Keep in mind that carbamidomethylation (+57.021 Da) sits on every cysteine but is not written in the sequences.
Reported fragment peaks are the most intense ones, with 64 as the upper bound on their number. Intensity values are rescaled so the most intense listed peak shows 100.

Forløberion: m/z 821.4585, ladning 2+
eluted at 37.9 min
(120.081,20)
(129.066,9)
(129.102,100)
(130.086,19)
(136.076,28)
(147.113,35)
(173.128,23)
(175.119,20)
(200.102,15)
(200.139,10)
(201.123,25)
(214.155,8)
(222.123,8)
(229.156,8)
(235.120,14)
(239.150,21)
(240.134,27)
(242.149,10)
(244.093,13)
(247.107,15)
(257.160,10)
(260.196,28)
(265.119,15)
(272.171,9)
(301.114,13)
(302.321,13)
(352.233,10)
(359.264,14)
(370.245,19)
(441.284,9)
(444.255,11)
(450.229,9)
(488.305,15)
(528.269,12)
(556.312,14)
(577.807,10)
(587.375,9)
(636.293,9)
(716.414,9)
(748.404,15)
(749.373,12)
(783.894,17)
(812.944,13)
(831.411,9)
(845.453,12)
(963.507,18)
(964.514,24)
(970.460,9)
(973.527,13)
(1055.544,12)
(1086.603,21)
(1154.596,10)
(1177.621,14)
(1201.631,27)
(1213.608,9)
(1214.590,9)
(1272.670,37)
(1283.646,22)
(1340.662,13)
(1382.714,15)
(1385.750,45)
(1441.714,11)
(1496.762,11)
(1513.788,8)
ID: KQIADLQEEVEVLK, 99%
Formula: C72H124N18O25 | Monoisotopic mass: 1640.8985 Da | Bonds covered: 13 of 13 | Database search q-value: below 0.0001 | Protein match: Axoneme-associated protein GASP-180 (QR46_0643, A0A132NZ22) | Residues: 1492-1505 | Measured neutral mass: 1640.902 Da
What each peak is: y1-H2O (129.102); y1-NH3 (130.086); y1 (147.113); int QI-CO (214.155); b2-H2O (239.150); b2-NH3 (240.134); int QI (242.149); b2 (257.160); y2 (260.196); b3-H2O (352.233); y3 (359.264); b3 (370.245); b4 (441.284); y4 (488.305); b9(2+) (528.269); b5 (556.312); b10(2+) (577.807); y5 (587.375); y6 (716.414); b13(2+) (748.404); precursor-NH3(2+) (812.944); y7 (845.453); y8 (973.527); b9 (1055.544); y9 (1086.603); b10 (1154.596); y10 (1201.631); y11 (1272.670); b11 (1283.646); b12 (1382.714); y12 (1385.750); y13-NH3 (1496.762); y13 (1513.788)
Further peaks fit a co-eluting peptide: DQGYNVTLLADSTSR (2+, m/z 820.40): y1 (175.119); b2 (244.093); b3 (301.114); y4 (450.229); y6 (636.293); y7 (749.373); y9 (963.507)

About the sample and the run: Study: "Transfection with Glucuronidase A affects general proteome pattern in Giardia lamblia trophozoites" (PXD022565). The material is from Giardia duodenalis assemblage B. The study tests how stable transfection with a plasmid expressing a foreign gene (E. coli glucuronidase A, GusA, with a puromycin resistance marker) changes the whole proteome of Giardia lamblia WBC6 trophozoites. Untransfected and GusA-transfected trophozoites were compared by label-free shotgun proteomics with three biological replicates each and three repeat injections. Trophozoite pellets lysed in 8 M urea, reduced, alkylated, acetone precipitated, trypsin digested; 500 ng injected in triplicate on EASY-nLC 1000 C18 60 min gradient, Q Exactive HF, top-15 data-dependent acquisition. Recorded for this sample: strain: WBC6; material: trophozoites; genotype: wild type (untransfected); medium: modified TYI-S-33. The sample was digested using trypsin. Acquired on Q Exactive HF with HCD.